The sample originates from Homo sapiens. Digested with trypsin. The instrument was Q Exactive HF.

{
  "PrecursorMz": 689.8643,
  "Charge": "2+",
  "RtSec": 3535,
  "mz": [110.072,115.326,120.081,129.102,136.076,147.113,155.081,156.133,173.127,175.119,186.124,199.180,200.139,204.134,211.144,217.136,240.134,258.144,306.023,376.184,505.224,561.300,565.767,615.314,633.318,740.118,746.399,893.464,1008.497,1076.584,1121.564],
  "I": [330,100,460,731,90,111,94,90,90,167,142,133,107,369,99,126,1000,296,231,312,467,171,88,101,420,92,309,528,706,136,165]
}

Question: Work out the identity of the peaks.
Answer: 147.11: y1 +K, 204.13: y2 +G, 376.18: y4 +GD, 505.22: y5 +E, 893.46: y8 +FLK, 1008.50: y9 +D, 1121.56: y10 +L, 561.30: y10 2+, 258.14: b3 +GSL, 633.32: b6 +LDF, 746.40: b7 +L, 129.10: y1-H2O, 186.12: y2-H2O, 240.13: b3-H2O, 615.31: b6-H2O, 120.08: F immonium

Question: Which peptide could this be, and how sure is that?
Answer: GSLLDFLKEGDGK
Estimated confidence: 99%

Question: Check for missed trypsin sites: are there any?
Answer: Number missed: 1, directly after K8.